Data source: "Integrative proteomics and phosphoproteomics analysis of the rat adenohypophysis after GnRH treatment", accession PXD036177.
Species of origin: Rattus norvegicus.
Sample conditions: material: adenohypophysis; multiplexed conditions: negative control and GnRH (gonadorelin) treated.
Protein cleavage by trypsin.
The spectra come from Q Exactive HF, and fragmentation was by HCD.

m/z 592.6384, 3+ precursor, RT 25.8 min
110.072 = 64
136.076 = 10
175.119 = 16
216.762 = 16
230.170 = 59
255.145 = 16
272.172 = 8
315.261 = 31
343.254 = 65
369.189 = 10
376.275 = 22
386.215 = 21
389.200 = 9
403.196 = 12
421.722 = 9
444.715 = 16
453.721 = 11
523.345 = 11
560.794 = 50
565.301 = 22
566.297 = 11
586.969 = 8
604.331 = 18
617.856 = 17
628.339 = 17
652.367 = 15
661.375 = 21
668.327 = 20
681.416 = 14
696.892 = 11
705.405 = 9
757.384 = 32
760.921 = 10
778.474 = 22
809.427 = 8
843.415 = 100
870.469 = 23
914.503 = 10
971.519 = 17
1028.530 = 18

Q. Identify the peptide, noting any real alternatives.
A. [TMT6plex]-M[Oxidation]GAYHTIELEPNR, probability 0.95

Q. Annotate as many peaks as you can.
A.
* 110.07 = immonium H
* 230.17 = intact tag
* 757.38 = y6
* 870.47 = y7
* 386.22 = y3
* 668.33 = b4
* 604.33 = b4-CH4SO
* 971.52 = y8
* 628.34 = y5
* 175.12 = y1
* 444.72 = b6-H2O 2+
* 403.20 = b5 2+
* 453.72 = b6 2+
* 136.08 = immonium Y
* 369.19 = y3-NH3

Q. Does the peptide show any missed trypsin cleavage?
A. None present.

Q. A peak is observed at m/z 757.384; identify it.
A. m/z 757.384 represents y6, namely the last 6 residues (ELEPNR), charge 1+.

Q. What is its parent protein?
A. Protein pelota homolog (Pelo, Q5XIP1), residues 96 to 108.

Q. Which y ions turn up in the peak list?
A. y1, y3, y5, y6, y7 and y8.